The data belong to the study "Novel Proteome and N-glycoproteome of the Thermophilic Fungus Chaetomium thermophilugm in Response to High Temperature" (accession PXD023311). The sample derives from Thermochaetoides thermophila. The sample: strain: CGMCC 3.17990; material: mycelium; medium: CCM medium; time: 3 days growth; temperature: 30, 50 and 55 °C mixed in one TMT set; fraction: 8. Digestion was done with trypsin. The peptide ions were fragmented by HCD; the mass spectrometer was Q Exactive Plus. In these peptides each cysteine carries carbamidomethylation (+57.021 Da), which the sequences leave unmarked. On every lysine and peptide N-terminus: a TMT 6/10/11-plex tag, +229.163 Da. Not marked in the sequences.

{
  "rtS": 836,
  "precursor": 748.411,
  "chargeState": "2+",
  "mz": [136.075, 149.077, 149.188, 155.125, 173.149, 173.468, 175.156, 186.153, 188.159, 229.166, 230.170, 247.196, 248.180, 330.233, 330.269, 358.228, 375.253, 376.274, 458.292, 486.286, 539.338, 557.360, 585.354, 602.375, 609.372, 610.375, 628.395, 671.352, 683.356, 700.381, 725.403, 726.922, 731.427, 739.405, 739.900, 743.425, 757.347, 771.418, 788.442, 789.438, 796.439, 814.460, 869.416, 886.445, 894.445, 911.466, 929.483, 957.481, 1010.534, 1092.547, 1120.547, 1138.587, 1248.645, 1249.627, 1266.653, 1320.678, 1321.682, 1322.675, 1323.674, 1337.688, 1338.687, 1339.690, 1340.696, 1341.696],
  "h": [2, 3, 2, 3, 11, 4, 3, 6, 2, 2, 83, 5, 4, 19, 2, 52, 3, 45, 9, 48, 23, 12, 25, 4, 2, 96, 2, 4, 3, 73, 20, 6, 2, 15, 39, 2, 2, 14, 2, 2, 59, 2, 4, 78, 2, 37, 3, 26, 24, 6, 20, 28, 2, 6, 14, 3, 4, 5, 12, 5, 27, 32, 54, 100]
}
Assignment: QQVDADAYK, probability 0.99
PTMs: only the fixed ones | Elemental formula: C60[13C]8H108N14[15N]2O21 | Calculated monoisotopic mass: 1494.8084 Da | Matched intensity: 72% | Bond coverage: 8 of 8 | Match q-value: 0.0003 | From protein: Band 7 domain-containing protein (CTHT_0019930, G0S372) | Taxon: Chaetomium thermophilum | Observed mass: 1494.807 Da | Order taken from the database: none
What each peak is: y1 376.274, y2 539.338, y3 610.375, y4 725.403, y5 796.439, y6 911.466, y7 1010.534, y8 1138.587, b1 358.228, b2 486.286, b3 585.354, b4 700.381, b5 771.418, b6 886.445, b7 957.481, b8 1120.547, y6-17 894.445, b4-17 683.356, b6-17 869.416, a1 330.233, a2 458.292, a3 557.360, a5 743.425, a7 929.483, a8 1092.547, precursor-18(2+) 739.405, precursor-17(2+) 739.900, imm Y 136.075, intact tag 230.170